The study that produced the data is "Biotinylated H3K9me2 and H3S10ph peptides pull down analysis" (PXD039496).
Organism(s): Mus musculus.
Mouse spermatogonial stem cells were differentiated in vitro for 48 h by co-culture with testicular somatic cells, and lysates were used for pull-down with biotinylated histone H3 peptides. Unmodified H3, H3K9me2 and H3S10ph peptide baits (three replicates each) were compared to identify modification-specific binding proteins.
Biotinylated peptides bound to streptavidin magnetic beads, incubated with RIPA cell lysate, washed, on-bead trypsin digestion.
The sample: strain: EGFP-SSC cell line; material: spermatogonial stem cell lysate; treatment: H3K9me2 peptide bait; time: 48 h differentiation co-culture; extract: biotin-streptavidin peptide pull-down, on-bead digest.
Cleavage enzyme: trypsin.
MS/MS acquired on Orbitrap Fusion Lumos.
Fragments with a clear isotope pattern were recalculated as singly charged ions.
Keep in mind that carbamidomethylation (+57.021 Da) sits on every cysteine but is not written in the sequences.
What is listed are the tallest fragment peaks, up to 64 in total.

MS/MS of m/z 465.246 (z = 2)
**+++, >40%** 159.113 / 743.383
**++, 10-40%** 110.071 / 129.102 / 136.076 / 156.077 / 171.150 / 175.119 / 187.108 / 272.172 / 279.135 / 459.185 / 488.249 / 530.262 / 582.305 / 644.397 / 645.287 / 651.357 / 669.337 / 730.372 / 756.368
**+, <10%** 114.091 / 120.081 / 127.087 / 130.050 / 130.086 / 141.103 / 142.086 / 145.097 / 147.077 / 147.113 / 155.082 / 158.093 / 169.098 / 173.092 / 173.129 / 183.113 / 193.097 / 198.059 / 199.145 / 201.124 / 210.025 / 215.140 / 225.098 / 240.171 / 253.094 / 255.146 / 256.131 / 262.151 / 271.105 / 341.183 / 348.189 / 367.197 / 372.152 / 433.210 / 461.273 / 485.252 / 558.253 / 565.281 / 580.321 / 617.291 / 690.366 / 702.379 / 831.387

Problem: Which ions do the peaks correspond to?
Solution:
y2 +PY 279.135
y4 +PG 433.210
y5 +P 530.262
y7 +GR 743.383
b2 +SV 187.108
b7 651.357
y6-NH3 669.337
b2-H2O 169.098
a2 159.113
imm. Y 136.076

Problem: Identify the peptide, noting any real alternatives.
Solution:
* SVGRPPGPY (fairly high)

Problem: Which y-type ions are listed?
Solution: y2, y4, y5 and y7.

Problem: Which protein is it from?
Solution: Metal-response element-binding transcription factor 2 (Mtf2, Q02395), residues 401 to 409.

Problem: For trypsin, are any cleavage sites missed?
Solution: The peptide contains none.

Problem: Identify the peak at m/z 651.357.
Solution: At m/z 651.357: b7, corresponding to the first 7 residues (SVGRPPG), charge 1+.